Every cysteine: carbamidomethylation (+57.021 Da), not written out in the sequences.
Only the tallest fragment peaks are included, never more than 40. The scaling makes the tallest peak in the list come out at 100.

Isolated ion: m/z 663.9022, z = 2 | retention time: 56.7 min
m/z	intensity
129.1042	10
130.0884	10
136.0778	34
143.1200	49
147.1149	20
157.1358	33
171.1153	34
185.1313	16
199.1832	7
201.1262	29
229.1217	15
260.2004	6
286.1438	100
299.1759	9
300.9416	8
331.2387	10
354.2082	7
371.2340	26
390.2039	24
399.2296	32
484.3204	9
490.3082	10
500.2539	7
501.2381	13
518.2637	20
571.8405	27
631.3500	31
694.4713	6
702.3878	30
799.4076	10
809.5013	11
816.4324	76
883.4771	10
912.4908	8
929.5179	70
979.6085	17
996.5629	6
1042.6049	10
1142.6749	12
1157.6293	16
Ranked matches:
- ALYGIDHLIALK (0.99)
PTMs: none
Theoretical neutral mass: 1325.7707 Da
Matched intensity: 38%
Backbone bonds with an ion: 8 of 11
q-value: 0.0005
Residues the ladder does not order: A1-L2, G4-I5, H7-L8
Fragment matches:
129.1042	10	y1-H2O+
130.0884	10	y1-NH3+
136.0778	34	Imm-Y
143.1200	49	?
147.1149	20	y1+
157.1358	33	a2+
171.1153	34	?
185.1313	16	b2+
199.1832	7	?
201.1262	29	?
229.1217	15	?
260.2004	6	y2+
286.1438	100	int. GID
299.1759	9	?
300.9416	8	?
331.2387	10	y3+
354.2082	7	?
371.2340	26	?
390.2039	24	?
399.2296	32	?
484.3204	9	?
490.3082	10	y9++
500.2539	7	?
501.2381	13	?
518.2637	20	?
571.8405	27	y10++
631.3500	31	?
694.4713	6	y6+
702.3878	30	?
799.4076	10	?
809.5013	11	y7+
816.4324	76	?
883.4771	10	b8+
912.4908	8	?
929.5179	70	?
979.6085	17	y9+
996.5629	6	b9+
1042.6049	10	?
1142.6749	12	y10+
1157.6293	16	?

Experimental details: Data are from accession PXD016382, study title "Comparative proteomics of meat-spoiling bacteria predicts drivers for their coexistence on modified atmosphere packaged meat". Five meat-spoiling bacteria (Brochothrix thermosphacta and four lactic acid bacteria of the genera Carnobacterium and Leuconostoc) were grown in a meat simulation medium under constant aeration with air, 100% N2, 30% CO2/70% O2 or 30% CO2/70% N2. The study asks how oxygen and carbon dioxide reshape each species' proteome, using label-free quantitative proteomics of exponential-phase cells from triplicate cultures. The sample: material: bacterial cells; medium: meat simulation medium; time: exponential growth phase. Enzyme used for proteolysis: trypsin. Tandem mass spectra were obtained on Q Exactive HF-X by means of HCD fragmentation.